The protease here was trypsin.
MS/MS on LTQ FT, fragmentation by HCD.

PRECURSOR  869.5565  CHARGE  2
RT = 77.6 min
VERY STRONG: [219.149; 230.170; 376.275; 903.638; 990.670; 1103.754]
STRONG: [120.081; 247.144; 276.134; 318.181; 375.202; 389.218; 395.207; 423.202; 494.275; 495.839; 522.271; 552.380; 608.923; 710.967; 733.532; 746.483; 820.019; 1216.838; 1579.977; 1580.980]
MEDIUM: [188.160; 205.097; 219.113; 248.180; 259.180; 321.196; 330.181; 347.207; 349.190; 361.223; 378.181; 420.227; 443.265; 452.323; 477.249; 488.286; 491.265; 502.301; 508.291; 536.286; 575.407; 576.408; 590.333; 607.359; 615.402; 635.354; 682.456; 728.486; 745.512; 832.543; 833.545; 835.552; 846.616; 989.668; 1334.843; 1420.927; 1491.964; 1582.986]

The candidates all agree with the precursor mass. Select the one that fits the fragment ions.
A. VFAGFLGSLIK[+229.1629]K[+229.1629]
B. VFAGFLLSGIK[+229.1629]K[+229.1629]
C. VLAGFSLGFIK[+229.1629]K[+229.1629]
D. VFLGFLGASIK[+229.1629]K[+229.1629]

(B)
Matched b and y ions stand at 18 for A, 20 for B, 5 for C and 7 for D.

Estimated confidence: secure, 99%
Identified fragments:
120.081 F immonium
205.097 int. GF
219.113 int. FA
219.149 a2
230.170 intact tag
247.144 b2
276.134 int. FAG
318.181 b3
347.207 a4
375.202 b4
376.275 y1
389.218 int. AGFL
423.202 int. FAGF
494.275 a5
522.271 b5
552.380 y6++
607.359 a6
608.923 y7++
615.402 int. SGIK[+229.1629]
635.354 b6
682.456 y8++
710.967 y9++
733.532 y2
746.483 y10++
820.019 y11++
846.616 y3
903.638 y4
990.670 y5
1103.754 y6
1216.838 y7
1420.927 y9
1491.964 y10